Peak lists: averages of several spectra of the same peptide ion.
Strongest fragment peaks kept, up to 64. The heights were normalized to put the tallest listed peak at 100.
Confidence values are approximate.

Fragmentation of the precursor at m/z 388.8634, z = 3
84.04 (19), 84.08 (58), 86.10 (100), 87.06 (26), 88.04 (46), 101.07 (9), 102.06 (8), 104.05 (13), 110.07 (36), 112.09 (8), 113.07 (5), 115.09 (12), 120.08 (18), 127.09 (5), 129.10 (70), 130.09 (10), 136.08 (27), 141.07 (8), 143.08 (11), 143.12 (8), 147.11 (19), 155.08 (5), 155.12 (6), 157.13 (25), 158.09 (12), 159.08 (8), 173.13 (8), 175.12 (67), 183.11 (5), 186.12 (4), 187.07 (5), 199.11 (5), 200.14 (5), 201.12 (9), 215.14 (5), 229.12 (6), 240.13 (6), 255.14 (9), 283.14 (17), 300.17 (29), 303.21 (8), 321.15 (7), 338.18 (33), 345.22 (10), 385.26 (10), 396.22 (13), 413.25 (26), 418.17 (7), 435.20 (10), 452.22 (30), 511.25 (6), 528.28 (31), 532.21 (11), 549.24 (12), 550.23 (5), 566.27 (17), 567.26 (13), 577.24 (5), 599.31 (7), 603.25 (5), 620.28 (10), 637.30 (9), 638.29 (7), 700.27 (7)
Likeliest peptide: KGNLDANNYR 0.80; alternatively KGNIDANNYR 0.20
Peak assignments under the best match: {"y1": 175.12, "y2": 338.18, "y3": 452.22, "y4": 566.27, "y5": 637.30, "b2": 186.12, "b3": 300.17, "b4": 413.25, "b5": 528.28, "b6": 599.31, "y1-NH3": 158.09, "y2-NH3": 321.15, "y3-NH3": 435.20, "y4-NH3": 549.24, "y5-NH3": 620.28, "b3-NH3": 283.14, "b4-NH3": 396.22, "b5-NH3": 511.25, "a4": 385.26, "int. DA-CO": 159.08, "int. DA": 187.07, "int. LD-CO": 201.12, "int. LD": 229.12, "immonium K-NH3": 84.08, "immonium L/I": 86.10, "immonium N": 87.06, "immonium D": 88.04, "immonium R-NH3": 112.09, "immonium Y": 136.08}

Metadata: The sample is from Escherichia coli. Tandem mass spectra were obtained by HCD.